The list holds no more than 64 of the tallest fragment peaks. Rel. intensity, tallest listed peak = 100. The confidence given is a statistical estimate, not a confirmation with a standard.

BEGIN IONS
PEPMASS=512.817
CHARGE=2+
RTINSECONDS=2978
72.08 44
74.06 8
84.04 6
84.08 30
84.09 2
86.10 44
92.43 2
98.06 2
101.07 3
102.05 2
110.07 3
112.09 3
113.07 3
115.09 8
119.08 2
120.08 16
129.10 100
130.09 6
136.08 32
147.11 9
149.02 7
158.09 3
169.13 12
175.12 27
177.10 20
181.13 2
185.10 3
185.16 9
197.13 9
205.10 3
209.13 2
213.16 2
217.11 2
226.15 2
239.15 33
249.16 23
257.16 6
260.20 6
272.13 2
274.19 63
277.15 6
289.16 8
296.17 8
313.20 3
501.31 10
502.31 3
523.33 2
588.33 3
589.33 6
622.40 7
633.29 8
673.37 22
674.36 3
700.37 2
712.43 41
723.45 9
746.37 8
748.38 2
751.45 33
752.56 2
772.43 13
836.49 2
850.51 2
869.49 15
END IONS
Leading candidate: [Carbamidomethyl]-VRPLVEVR (0.55)
Assigned peaks: {"imm V": 72.08, "imm E-H2O": 84.04, "imm L/I": 86.10, "imm E": 102.05, "imm R-NH3": 112.09, "a1": 129.10, "y1-NH3": 158.09, "y1": 175.12, "internal-LV-CO": 185.16, "internal-LV": 213.16, "y2-NH3": 257.16, "y2": 274.19, "b2-NH3": 296.17, "b2": 313.20, "b4": 523.33, "b5": 622.40, "y6": 712.43, "a6": 723.45, "b6": 751.45, "b7": 850.51}

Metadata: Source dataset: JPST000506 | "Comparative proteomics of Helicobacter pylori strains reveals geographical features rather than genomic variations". Sample conditions: organism: Helicobacter pylori. The digest was prepared with trypsin.